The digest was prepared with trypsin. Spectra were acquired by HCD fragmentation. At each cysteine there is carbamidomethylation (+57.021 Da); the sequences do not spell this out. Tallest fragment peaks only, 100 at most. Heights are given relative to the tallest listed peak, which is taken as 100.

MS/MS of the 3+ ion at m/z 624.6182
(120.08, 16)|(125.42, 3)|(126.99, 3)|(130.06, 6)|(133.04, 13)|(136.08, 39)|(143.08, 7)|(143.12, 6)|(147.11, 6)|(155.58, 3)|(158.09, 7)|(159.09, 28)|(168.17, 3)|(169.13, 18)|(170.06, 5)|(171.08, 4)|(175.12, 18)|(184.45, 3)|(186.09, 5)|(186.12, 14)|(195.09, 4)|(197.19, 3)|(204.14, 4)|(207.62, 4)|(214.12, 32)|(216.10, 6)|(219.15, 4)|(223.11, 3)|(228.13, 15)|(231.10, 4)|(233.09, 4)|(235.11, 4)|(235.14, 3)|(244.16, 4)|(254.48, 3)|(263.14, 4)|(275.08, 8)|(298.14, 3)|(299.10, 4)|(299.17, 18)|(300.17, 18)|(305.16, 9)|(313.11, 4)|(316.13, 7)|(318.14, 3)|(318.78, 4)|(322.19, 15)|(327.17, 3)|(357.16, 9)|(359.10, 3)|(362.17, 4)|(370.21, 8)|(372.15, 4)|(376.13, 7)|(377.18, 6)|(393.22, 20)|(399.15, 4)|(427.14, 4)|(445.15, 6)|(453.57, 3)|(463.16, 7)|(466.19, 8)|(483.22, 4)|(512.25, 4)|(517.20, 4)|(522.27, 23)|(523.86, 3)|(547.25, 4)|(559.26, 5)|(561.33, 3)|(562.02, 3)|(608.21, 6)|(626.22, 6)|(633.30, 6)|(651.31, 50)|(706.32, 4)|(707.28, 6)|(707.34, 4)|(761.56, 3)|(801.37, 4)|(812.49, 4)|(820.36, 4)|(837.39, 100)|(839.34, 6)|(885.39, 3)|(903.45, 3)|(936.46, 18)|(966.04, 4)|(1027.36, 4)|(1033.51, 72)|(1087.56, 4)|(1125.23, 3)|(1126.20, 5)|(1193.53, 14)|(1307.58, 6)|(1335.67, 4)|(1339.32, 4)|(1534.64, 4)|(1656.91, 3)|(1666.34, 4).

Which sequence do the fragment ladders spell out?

For precursor m/z 624.6182 and charge 3+: neutral mass 1870.833 Da.

Reading the y ions from the C-terminus, with water plus a proton (19.018) as the start:
y1 175.12: +156.10 = R
y2 322.19: +147.07 = F
y3 393.22: +71.03 = A
y4 522.27: +129.05 = E
y5 651.31: +129.04 = E
y6 837.39: +186.08 = W
y7 936.46: +99.07 = V
y8 1033.51: +97.05 = P
y9 1193.53: +160.02 = C(+57.02)
y10 1307.58: +114.05 = N
MH+ exceeds the last y ion by 564.26, corresponding to unidentified residues

b series from the N-terminal end, starting value H+ (1.007):
b2 214.12: +213.11 = a gap that could be G + R, or N + V
b3 377.18: +163.06 = Y
b 839.34: +462.16 = unidentified residues

b 377.18 plus y 1307.58 differs from the neutral mass plus two protons by 188.09 = a gap that could be S + T

What the steps support is [213.11]Y[188.09]NCPVWEEAFR; they leave the rest open.

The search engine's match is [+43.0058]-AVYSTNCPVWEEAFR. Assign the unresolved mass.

- [+43.0058]-AV: calculated 213.111, observed 213.11
- ST: calculated 188.080, observed 188.09
Total: 1870.831 Da calculated, 1870.833 Da from the precursor.

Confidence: almost certain
Peaks accounted for:
- 837.39: y6
- 1033.51: y8
- 651.31: y5
- 136.08: immonium Y
- 214.12: b2
- 159.09: immonium W
- 522.27: y4
- 393.22: y3
- 936.46: y7
- 175.12: y1
- 120.08: immonium F
- 322.19: y2
- 1193.53: y9
- 186.12: a2
- 133.04: immonium C(cam)
- 305.16: y2-NH3
- 357.16: int. CPV
- 275.08: int. NC
- 466.19: int. YSTN
- 316.13: int. WE
- 463.16: int. STNC
- 158.09: y1-NH3
- 376.13: int. TNC
- 839.34: b7
- 216.10: int. TN
- 377.18: b3
- 633.30: y5-H2O
- 1307.58: y10
- 820.36: y6-NH3
- 512.25: int. PVWE
- 547.25: b5-H2O
- 263.14: int. VY
- 235.14: int. VY-CO